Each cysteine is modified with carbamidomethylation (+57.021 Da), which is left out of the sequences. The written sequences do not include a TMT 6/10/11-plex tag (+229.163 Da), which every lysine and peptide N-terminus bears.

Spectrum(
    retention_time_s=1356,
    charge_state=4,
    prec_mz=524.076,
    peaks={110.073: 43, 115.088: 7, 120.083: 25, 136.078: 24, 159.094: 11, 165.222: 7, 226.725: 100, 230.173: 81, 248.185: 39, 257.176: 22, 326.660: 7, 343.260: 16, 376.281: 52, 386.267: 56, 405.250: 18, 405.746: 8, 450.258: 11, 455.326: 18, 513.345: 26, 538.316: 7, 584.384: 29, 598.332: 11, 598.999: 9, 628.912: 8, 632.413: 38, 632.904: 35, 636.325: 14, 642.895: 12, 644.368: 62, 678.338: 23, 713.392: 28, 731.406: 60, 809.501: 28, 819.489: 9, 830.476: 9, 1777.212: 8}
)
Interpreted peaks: 376.281 = y1, 513.345 = y2, 257.176 = y2^2+, 584.384 = y3, 809.501 = y5, 405.250 = y5^2+, 632.413 = y7^2+, 343.260 = b1, 644.368 = b3, 731.406 = b4, 830.476 = b5, 642.895 = b7^2+, 713.392 = b4-18, 455.326 = int PK, 110.073 = imm H, 159.094 = imm W, 230.173 = cleaved tag, 405.746 = y5^2+ iso1, 632.904 = y7^2+ iso1
ID: IWDSVPKPQAHK
Match confidence: very high, 99%
Modifications: only the fixed ones
Formula: C89[13C]12H160N21[15N]3O23
Share of listed intensity explained: 62%
Measured neutral mass: 2092.275 Da

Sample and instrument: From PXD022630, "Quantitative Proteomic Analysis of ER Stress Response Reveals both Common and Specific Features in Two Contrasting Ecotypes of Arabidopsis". In terms of species, the sample is from Arabidopsis thaliana. Whole 9-day-old seedlings treated 12 h with 5 µg/mL tunicamycin or untreated; urea lysis, TCA precipitation, trypsin digestion, TMT labelling, high-pH reverse-phase fractionation, nanoLC-MS/MS on Q Exactive Plus. Sample conditions: material: whole seedlings. Protease used: trypsin. The spectra were recorded with HCD fragmentation.